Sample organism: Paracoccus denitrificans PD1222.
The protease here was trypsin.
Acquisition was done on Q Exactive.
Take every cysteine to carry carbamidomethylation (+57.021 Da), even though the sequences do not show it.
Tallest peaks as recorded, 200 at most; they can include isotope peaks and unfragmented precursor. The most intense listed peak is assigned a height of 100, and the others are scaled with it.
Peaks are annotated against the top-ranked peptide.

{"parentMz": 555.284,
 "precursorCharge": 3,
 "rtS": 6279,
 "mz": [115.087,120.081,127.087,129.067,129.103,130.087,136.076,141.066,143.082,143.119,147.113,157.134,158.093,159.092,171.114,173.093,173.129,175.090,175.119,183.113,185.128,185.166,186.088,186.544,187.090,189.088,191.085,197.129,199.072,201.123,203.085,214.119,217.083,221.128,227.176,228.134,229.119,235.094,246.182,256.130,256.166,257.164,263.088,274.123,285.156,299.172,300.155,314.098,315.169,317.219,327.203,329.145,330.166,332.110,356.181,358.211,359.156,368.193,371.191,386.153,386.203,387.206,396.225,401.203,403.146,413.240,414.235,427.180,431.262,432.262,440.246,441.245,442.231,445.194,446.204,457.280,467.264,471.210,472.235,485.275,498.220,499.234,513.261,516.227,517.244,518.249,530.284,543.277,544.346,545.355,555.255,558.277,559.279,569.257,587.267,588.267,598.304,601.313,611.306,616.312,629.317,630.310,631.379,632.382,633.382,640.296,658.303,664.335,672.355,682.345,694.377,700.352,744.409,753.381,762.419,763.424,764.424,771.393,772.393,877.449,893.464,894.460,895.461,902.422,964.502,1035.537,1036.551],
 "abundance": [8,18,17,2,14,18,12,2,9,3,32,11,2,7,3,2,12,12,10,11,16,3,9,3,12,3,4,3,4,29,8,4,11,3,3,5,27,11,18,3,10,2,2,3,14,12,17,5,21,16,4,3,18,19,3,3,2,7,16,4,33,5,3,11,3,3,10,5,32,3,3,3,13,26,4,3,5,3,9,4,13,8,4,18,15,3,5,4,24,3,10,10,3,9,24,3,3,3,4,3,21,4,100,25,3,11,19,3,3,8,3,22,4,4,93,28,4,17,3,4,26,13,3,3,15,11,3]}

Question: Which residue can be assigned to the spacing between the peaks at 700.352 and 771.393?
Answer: Peak-to-peak difference 71.041; matches alanine (A), residue mass 71.037.

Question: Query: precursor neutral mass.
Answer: The m/z less the proton mass (1.00728), all multiplied by 3, is 1662.830 Da.

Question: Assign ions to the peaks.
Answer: 147.113 -> y1 +K, 246.182 -> y2 +V, 317.219 -> y3 +A, 431.262 -> y4 +N, 544.346 -> y5 +I, 631.379 -> y6 +S, 762.419 -> y7 +M, 893.464 -> y8 +M, 964.502 -> y9 +A, 1035.537 -> y10 +A, 229.119 -> b2 +LD, 330.166 -> b3 +T, 445.194 -> b4 +D, 558.277 -> b5 +L, 629.317 -> b6 +A, 700.352 -> b7 +A, 771.393 -> b8 +A, 902.422 -> b9 +M, 129.103 -> y1-H2O, 130.087 -> y1-NH3, 414.235 -> y4-NH3, 744.409 -> y7-H2O, 427.180 -> b4-H2O, 611.306 -> b6-H2O, 682.345 -> b7-H2O, 753.381 -> b8-H2O, 201.123 -> a2, 530.284 -> a5, 672.355 -> a7, 115.087 -> internal AA-CO, 143.082 -> internal AA, 143.119 -> internal AV-CO, 157.134 -> internal LA-CO, 158.093 -> internal NA-CO, 171.114 -> internal AV, 175.090 -> internal AM-CO, 185.128 -> internal LA, 186.088 -> internal NA, 189.088 -> internal DT-CO, 199.072 -> internal DT-H2O, 203.085 -> internal AM, 214.119 -> internal AAA, 217.083 -> internal DT, 228.134 -> internal IN, 235.094 -> internal MM-CO, 256.166 -> internal LAA, 263.088 -> internal MM, 274.123 -> internal AAM, 285.156 -> internal NAV, 299.172 -> internal INA, 300.155 -> internal DLA, 314.098 -> internal DTD-H2O, 315.169 -> internal SIN, 327.203 -> internal LAAA, 332.110 -> internal DTD, 371.191 -> internal DLAA, 386.203 -> internal SINA, 401.203 -> internal TDLA, 387.206 -> internal SINA+i, 432.262 -> y4+i, 559.279 -> b5+i, 632.382 -> y6+i, 633.382 -> y6+2i, 763.424 -> y7+i, 764.424 -> y7+2i, 772.393 -> b8+i, 894.460 -> y8+i, 895.461 -> y8+2i

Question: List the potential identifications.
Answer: LDTDLAAAMMSINAVK [confident]

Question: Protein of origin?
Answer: Chorismate synthase (aroC, A1BA52), residues 229 to 244.

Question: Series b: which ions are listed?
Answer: b2, b3, b4, b5, b6, b7, b8 and b9.